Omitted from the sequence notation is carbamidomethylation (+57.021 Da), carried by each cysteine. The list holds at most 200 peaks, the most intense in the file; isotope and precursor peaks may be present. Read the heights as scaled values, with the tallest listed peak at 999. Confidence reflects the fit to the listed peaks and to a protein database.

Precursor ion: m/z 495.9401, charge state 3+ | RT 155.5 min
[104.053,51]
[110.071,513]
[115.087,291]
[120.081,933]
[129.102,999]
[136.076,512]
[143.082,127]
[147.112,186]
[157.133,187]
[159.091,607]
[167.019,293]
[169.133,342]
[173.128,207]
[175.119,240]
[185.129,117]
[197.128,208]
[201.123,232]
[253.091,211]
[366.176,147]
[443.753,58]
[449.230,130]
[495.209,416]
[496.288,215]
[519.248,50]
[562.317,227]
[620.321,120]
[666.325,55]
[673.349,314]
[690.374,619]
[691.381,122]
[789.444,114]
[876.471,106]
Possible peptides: {"AAWALSPVQINTSK": "99%"}
Molecular formula: C67H108N18O20
Monoisotopic mass: 1484.7987 Da
Precursor mass error: -0.2 ppm
Explained intensity: 42%
Cleavages seen: 7 of 13
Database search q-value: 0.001
From protein: Acyl-homoserine lactone acylase QuiP (quiP, Q88NU6)
Organism: Pseudomonas putida
Ions assigned:
147.112 y_1
449.230 y_4
562.317 y_5
690.374 y_6
789.444 y_7
443.753 y_8^2
143.082 b_2
129.102 y_1-18
673.349 y_6-17
115.087 a_2
159.091 immonium W
691.381 y_6 isotope

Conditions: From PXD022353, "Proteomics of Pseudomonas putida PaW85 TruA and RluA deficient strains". The sample was prepared from Pseudomonas putida KT2440. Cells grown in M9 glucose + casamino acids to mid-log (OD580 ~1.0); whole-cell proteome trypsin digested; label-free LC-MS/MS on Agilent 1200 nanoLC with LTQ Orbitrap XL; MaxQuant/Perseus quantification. Digested with trypsin. Instrument: LTQ Orbitrap XL.